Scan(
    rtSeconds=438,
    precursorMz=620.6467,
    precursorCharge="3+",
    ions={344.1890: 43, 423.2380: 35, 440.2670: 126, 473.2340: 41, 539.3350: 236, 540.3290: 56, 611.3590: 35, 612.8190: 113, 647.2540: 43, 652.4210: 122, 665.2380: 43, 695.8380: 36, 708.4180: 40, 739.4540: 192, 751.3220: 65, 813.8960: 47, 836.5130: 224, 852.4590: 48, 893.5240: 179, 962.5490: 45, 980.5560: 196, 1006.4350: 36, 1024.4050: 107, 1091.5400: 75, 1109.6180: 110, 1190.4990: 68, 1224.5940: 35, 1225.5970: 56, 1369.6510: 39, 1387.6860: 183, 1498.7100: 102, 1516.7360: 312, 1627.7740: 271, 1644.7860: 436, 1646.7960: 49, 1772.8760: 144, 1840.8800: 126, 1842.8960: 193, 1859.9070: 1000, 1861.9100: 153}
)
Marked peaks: 440.2670 = y3 +HRK, 539.3350 = y4 +V, 652.4210 = y5 +I, 739.4540 = y6 +S, 836.5130 = y7 +P, 893.5240 = y8 +G, 980.5560 = y9 +S, 1109.6180 = y10 +E, 612.8190 = y11^2 +D, 1387.6860 = y12 +Y, 1516.7360 = y13 +E, 1644.7860 = y14 +Q, 1772.8760 = y15 +K, 344.1890 = b3 +SKQ, 473.2340 = b4 +E, 751.3220 = b6 +YD, 1024.4050 = b9 +ESG, 423.2380 = y3-17, 962.5490 = y9-18, 1369.6510 = y12-18, 1498.7100 = y13-18, 1627.7740 = y14-17, 813.8960 = y14-18^2, 1190.4990 = b11-18, 1859.9070 = precursor
Sequences that fit:
- SKQEYDESGPSIVHRK | 99%
PTMs: none; Molecular formula: C79H126N24O28; Precursor mass error: +0.5 ppm; Residues the ladder does not order: H14-K16

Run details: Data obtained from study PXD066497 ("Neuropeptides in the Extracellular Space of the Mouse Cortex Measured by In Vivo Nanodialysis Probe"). Sample organism: Mus musculus. Neuropeptides in the extracellular space of mouse primary somatosensory cortex were sampled in vivo with a membrane-free silicon nanodialysis probe and analysed by LC-MS (DDA-PASEF discovery, PRM-PASEF targeted). Somatosensory cortex tissue extracts were analysed by DDA to build a spectral library and to compare peptides with local mRNA expression. The experiment did not involve protease digestion of the sample. Which instrument? timsTOF Pro.